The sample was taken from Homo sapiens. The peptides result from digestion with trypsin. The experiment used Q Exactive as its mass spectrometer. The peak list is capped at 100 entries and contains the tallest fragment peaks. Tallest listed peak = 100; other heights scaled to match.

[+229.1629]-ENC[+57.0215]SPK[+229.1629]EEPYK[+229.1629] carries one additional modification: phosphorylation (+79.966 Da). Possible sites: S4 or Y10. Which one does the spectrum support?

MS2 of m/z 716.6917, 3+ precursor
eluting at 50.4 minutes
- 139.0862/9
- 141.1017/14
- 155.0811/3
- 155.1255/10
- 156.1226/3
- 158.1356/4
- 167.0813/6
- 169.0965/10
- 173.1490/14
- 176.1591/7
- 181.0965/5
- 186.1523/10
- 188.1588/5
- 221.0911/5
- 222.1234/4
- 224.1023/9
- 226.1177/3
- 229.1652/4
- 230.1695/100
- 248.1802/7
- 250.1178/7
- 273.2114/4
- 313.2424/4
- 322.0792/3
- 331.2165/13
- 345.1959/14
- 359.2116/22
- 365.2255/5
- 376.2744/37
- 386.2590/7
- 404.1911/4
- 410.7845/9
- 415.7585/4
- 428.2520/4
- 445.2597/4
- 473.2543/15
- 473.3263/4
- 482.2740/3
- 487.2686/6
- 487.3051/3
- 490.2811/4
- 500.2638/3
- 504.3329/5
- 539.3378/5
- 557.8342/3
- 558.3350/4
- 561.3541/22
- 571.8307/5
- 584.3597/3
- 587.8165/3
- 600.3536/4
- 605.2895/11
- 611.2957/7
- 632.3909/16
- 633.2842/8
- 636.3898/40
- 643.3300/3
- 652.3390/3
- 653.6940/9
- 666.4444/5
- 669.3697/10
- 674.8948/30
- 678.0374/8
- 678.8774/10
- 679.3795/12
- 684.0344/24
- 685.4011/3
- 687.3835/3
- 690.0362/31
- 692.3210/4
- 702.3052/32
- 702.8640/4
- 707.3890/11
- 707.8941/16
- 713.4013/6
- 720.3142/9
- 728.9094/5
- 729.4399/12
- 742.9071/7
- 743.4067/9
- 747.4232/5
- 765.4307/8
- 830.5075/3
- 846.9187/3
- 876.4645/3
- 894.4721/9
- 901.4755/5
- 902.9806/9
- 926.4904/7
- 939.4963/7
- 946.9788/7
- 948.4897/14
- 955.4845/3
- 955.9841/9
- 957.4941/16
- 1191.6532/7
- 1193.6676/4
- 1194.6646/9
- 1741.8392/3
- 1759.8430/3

Modified at S4: [+229.1629]-ENC[+57.0215]S[+79.9663]PK[+229.1629]EEPYK[+229.1629]. When tested against y3 at 636.3898, y7(2+) at 674.8948 and y5 at 894.4721, the placement at S4 holds and the placement at Y10 does not.

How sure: 0.99
Peaks accounted for:
376.2744,y1
539.3378,y2
636.3898,y3
765.4307,y4
894.4721,y5
674.8948,y7(2+)
359.2116,b1
473.2543,b2
633.2842,b3
692.3210,b7(2+)
747.4232,y4-H2O
876.4645,y5-H2O
702.3052,b4-H3PO4
643.3300,b7-H3PO4(2+)
331.2165,a1
445.2597,a2
605.2895,a3
684.0344,prec-H3PO4(3+)
584.3597,PK[+229.1629]E internal
713.4013,PK[+229.1629]EE internal
230.1695,cleaved tag